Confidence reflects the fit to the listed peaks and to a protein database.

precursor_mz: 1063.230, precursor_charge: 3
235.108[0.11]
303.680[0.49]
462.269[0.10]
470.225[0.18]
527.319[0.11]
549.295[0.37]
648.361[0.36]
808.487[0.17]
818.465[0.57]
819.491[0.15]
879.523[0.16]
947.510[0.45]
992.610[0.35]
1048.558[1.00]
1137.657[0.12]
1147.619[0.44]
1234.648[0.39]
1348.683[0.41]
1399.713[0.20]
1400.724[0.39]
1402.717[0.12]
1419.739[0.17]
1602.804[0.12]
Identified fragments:
  1048.558 y10
  818.465 y8
  303.680 b6-H2O²⁺
  947.510 y9
  1147.619 y11
  1348.683 y13
  1234.648 y12
  549.295 y5
  648.361 y6
  992.610 b10
  470.225 int PLGSD
  1419.739 y14
  808.487 b8
  879.523 b9
  1402.717 y14-NH3
  235.108 int YA
  527.319 b5
  462.269 y4
Best match: IKVGEPAIAIGSPLGSDYANSVTEGIVSSLSR
How sure: 90%
PTMs: none
Molecular formula: C139H231N37O48
Theoretical neutral mass: 3186.6772 Da
Intensity explained: 86%
Observed mass: 3186.668 Da

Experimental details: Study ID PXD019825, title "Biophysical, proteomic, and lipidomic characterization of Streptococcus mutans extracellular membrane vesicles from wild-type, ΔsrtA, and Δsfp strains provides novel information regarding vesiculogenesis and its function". The sample was taken from Streptococcus mutans serotype C. Experimental condition: material: cytoplasmic membrane; medium: Terleckyj defined medium; genotype: wild type. The peptides come from proteins digested with trypsin. MS/MS acquired on Q Exactive HF.